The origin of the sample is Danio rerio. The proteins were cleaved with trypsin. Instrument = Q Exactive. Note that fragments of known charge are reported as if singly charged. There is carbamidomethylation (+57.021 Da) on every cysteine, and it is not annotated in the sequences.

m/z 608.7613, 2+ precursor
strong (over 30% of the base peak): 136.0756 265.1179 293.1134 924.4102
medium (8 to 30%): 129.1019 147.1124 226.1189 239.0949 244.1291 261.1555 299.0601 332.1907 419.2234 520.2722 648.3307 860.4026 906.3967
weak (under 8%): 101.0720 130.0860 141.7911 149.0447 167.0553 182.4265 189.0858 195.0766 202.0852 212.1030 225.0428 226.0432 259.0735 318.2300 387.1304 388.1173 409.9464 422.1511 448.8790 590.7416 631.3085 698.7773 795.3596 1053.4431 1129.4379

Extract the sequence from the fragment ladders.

Precursor at m/z 608.7613 and 2+, hence neutral mass 1215.508 Da.

y ladder as read from the C-terminus, with water plus a proton (19.018) as the base:
y1 147.1124: +128.0946 = K
y2 261.1555: +114.0431 = N
y3 332.1907: +71.0352 = A
y4 419.2234: +87.0327 = S
y5 520.2722: +101.0488 = T
y6 648.3307: +128.0585 = Q
y7 795.3596: +147.0289 = M(+15.99)
y8 924.4102: +129.0506 = E
y9 1053.4431: +129.0329 = E
The last y ion falls 163.07 short of MH+, which corresponds to Y

b ladder (N-terminus first), start = proton (1.007):
b2 293.1134: +292.1061 = a gap, perhaps E + Y
b3 422.1511: +129.0377 = E

So the match is YEEM[Oxidation]QTSANK, and its mass works out to 1215.508 Da.

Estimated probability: 0.99
Marked peaks: 147.1124 y1+, 261.1555 y2+, 332.1907 y3+, 419.2234 y4+, 520.2722 y5+, 648.3307 y6+, 795.3596 y7+, 924.4102 y8+, 1053.4431 y9+, 293.1134 b2+, 422.1511 b3+, 129.1019 y1-H2O+, 130.0860 y1-NH3+, 244.1291 y2-NH3+, 631.3085 y6-NH3+, 860.4026 y8-CH4SO+, 906.3967 y8-H2O+, 265.1179 a2+, 189.0858 int. TS, 101.0720 immonium Q, 136.0756 immonium Y